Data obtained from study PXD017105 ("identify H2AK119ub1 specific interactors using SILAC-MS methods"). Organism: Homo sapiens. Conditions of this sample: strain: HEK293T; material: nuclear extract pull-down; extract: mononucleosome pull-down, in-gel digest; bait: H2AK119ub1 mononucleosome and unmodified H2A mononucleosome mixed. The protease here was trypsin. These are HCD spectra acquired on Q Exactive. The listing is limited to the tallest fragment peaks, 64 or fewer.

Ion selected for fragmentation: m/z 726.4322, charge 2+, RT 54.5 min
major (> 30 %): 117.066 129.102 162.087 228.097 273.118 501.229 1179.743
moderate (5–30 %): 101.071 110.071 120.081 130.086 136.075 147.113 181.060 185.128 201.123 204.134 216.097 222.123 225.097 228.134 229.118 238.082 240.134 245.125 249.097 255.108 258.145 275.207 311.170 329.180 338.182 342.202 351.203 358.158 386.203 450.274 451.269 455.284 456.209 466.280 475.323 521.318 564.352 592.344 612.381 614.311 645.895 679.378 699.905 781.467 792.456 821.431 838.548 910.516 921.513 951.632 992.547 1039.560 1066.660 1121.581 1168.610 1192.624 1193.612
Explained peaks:
147.113 → y1 +K
275.207 → y2 +K
475.323 → y4 +SL
612.381 → y5 +H
838.548 → y7 +II
951.632 → y8 +I
1066.660 → y9 +D
1179.743 → y10 +L
273.118 → b2 +(cam)-SQ
386.203 → b3 +L
501.229 → b4 +D
614.311 → b5 +I
129.102 → y1-H2O
130.086 → y1-NH3
645.895 → y11-NH3++
255.108 → b2-H2O
117.066 → a1
245.125 → a2
201.123 → internal SL
225.097 → internal HS
229.118 → internal LD
338.182 → internal IHS
342.202 → internal LDI
455.284 → internal LDII
101.071 → immonium Q
110.071 → immonium H
Rank 1: (cam)-SQLDIIIHSLKK (confidence 75%); or none of these (confidence 25%)